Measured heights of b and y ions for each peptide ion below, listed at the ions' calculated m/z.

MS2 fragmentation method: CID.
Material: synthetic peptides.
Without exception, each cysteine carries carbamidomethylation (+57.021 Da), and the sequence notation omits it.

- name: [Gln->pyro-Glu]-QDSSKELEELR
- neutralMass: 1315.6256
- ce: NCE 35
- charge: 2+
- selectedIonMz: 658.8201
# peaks
• 288.203 <65> (y2)
• 314.098 <2> (b3)
• 401.130 <2> (b4)
• 417.246 <34> (y3)
• 450.701 <1> (b8 2+)
• 458.759 <11> (y7 2+)
• 502.275 <8> (y8 2+)
• 515.222 <1> (b9 2+)
• 529.225 <8> (b5)
• 546.288 <92> (y4)
• 603.304 <1> (y10 2+)
• 771.352 <16> (b7)
• 788.415 <100> (y6)
• 900.395 <9> (b8)
• 916.510 <11> (y7)
• 1003.542 <1> (y8)
• 1029.437 <18> (b9)
• 1142.521 <3> (b10)
$$$$

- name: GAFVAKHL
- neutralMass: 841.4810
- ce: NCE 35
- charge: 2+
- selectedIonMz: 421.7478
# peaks
• 129.066 <5> (b2)
• 132.102 <3> (y1)
• 269.161 <25> (y2)
• 276.134 <31> (b3)
• 284.184 <3> (y5 2+)
• 356.200 <24> (b7 2+)
• 357.719 <100> (y6 2+)
• 375.203 <10> (b4)
• 393.237 <10> (y7 2+)
• 397.256 <9> (y3)
• 446.240 <6> (b5)
• 468.293 <48> (y4)
• 567.361 <41> (y5)
• 574.335 <2> (b6)
• 711.394 <4> (b7)
• 714.430 <14> (y6)
$$$$

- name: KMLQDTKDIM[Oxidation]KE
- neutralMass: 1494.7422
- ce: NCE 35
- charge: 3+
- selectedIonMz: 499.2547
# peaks
• 148.060 <2> (y1)
• 212.099 <1> (y3 2+)
• 276.155 <5> (y2)
• 359.184 <1> (b6 2+)
• 373.227 <2> (b3)
• 390.202 <4> (y6 2+)
• 423.191 <8> (y3)
• 440.726 <100> (y7 2+)
• 480.745 <4> (b8 2+)
• 536.275 <6> (y4)
• 537.287 <3> (b9 2+)
• 562.269 <3> (y9 2+)
• 610.804 <7> (b10 2+)
• 616.312 <47> (b5)
• 618.811 <18> (y10 2+)
• 651.302 <15> (y5)
• 674.852 <22> (b11 2+)
• 684.331 <73> (y11 2+)
• 717.360 <3> (b6)
• 779.397 <1> (y6)
• 995.471 <1> (y8)
$$$$

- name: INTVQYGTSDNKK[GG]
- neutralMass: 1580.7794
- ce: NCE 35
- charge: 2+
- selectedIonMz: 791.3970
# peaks
• 228.134 <3> (b2)
• 261.156 <15> (y1)
• 329.182 <10> (b3)
• 389.251 <8> (y2)
• 428.250 <8> (b4)
• 432.215 <1> (y7 2+)
• 503.294 <33> (y3)
• 513.746 <2> (y8 2+)
• 556.309 <12> (b5)
• 577.775 <2> (y9 2+)
• 618.321 <20> (y4)
• 627.310 <7> (y10 2+)
• 661.323 <8> (b12 2+)
• 677.833 <30> (y11 2+)
• 705.353 <30> (y5)
• 719.372 <21> (b6)
• 734.855 <60> (y12 2+)
• 776.394 <9> (b7)
• 806.400 <20> (y6)
• 863.422 <100> (y7)
• 877.441 <8> (b8)
• 964.473 <2> (b9)
• 1026.485 <86> (y8)
• 1079.500 <9> (b10)
• 1154.544 <40> (y9)
• 1193.543 <2> (b11)
• 1253.612 <9> (y10)
• 1321.638 <10> (b12)
• 1354.660 <4> (y11)
$$$$

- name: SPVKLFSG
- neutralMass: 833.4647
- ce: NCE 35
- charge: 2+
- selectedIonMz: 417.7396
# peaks
• 163.071 <18> (y2)
• 185.092 <20> (b2)
• 284.160 <14> (b3)
• 310.140 <5> (y3)
• 325.697 <9> (y6 2+)
• 336.708 <4> (b6 2+)
• 374.224 <100> (y7 2+)
• 380.224 <25> (b7 2+)
• 412.255 <3> (b4)
• 525.340 <6> (b5)
• 551.319 <36> (y5)
• 650.387 <64> (y6)
• 672.408 <34> (b6)
• 747.440 <4> (y7)
• 759.440 <6> (b7)
$$$$

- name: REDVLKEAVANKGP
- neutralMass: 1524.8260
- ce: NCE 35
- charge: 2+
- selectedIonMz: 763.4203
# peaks
• 286.151 <1> (b2)
• 301.187 <2> (y3)
• 401.178 <10> (b3)
• 415.230 <1> (y4)
• 486.267 <3> (y5)
• 500.246 <4> (b4)
• 556.309 <3> (b10 2+)
• 585.336 <3> (y6)
• 613.330 <16> (b5)
• 656.373 <6> (y7)
• 677.378 <100> (b12 2+)
• 705.889 <58> (b13 2+)
• 741.425 <14> (b6)
• 785.415 <2> (y8)
• 870.468 <7> (b7)
• 913.510 <3> (y9)
• 941.505 <6> (b8)
• 1026.594 <1> (y10)
• 1040.573 <16> (b9)
• 1111.611 <13> (b10)
• 1125.663 <6> (y11)
• 1225.654 <8> (b11)
• 1240.690 <1> (y12)
$$$$

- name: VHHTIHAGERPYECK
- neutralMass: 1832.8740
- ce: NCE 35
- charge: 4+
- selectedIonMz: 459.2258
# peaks
• 237.135 <21> (b2)
• 238.124 <3> (b4 2+)
• 307.143 <7> (y2)
• 327.820 <1> (y7 3+)
• 363.196 <15> (b6 2+)
• 374.194 <2> (b3)
• 380.200 <2> (b10 3+)
• 398.714 <5> (b7 2+)
• 416.193 <53> (y10 3+)
• 427.225 <3> (b8 2+)
• 436.186 <3> (y3)
• 475.241 <2> (b4)
• 487.570 <6> (y12 3+)
• 509.920 <8> (b13 3+)
• 519.737 <20> (y8 2+)
• 533.256 <100> (y13 3+)
• 555.256 <32> (y9 2+)
• 563.263 <4> (b14 3+)
• 569.797 <7> (b10 2+)
• 578.943 <11> (y14 3+)
• 588.325 <6> (b5)
• 623.785 <10> (y10 2+)
• 680.327 <4> (y11 2+)
• 696.302 <2> (y5)
• 730.851 <3> (y12 2+)
$$$$

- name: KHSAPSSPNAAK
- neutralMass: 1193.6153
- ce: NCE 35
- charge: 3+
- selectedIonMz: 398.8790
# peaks
• 147.113 <6> (y1)
• 212.619 <12> (b4 2+)
• 250.645 <50> (y5 2+)
• 261.145 <12> (b5 2+)
• 266.161 <9> (b2)
• 294.161 <22> (y6 2+)
• 304.661 <12> (b6 2+)
• 348.177 <44> (b7 2+)
• 353.193 <19> (b3)
• 386.203 <84> (y8 2+)
• 421.722 <19> (y9 2+)
• 424.230 <38> (b4)
• 489.244 <12> (b10 2+)
• 500.283 <100> (y5)
• 524.762 <34> (b11 2+)
• 533.767 <12> (y11 2+)
• 587.315 <25> (y6)
• 608.315 <6> (b6)
• 674.347 <16> (y7)
• 695.347 <9> (b7)
• 771.400 <9> (y8)
$$$$

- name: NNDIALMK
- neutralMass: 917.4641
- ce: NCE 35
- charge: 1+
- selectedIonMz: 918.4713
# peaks
• 278.153 <17> (y2)
• 344.120 <18> (b3)
• 391.237 <73> (y3)
• 457.204 <11> (b4)
• 462.274 <70> (y4)
• 528.241 <28> (b5)
• 575.359 <100> (y5)
• 641.325 <70> (b6)
• 690.385 <52> (y6)
• 772.366 <75> (b7)
• 804.428 <62> (y7)
$$$$

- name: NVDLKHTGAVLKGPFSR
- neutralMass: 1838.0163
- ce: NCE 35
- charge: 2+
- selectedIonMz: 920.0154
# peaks
• 329.146 <11> (b3)
• 442.230 <8> (b4)
• 506.272 <6> (y4)
• 518.283 <1> (b10 2+)
• 563.294 <39> (y5)
• 566.827 <2> (y11 2+)
• 570.325 <3> (b5)
• 635.357 <34> (y12 2+)
• 691.389 <18> (y6)
• 699.404 <17> (y13 2+)
• 707.383 <5> (b6)
• 755.946 <71> (y14 2+)
• 789.444 <1> (b15 2+)
• 804.473 <30> (y7)
• 808.431 <13> (b7)
• 813.460 <23> (y15 2+)
• 832.960 <2> (b16 2+)
• 862.994 <7> (y16 2+)
• 865.453 <6> (b8)
• 903.541 <14> (y8)
• 936.490 <4> (b9)
• 974.578 <9> (y9)
• 1031.600 <42> (y10)
• 1035.558 <14> (b10)
• 1132.647 <59> (y11)
• 1148.642 <13> (b11)
• 1269.706 <100> (y12)
• 1276.737 <20> (b12)
• 1333.759 <2> (b13)
• 1397.801 <9> (y13)
• 1510.885 <1> (y14)
• 1625.912 <1> (y15)
• 1664.912 <5> (b16)
$$$$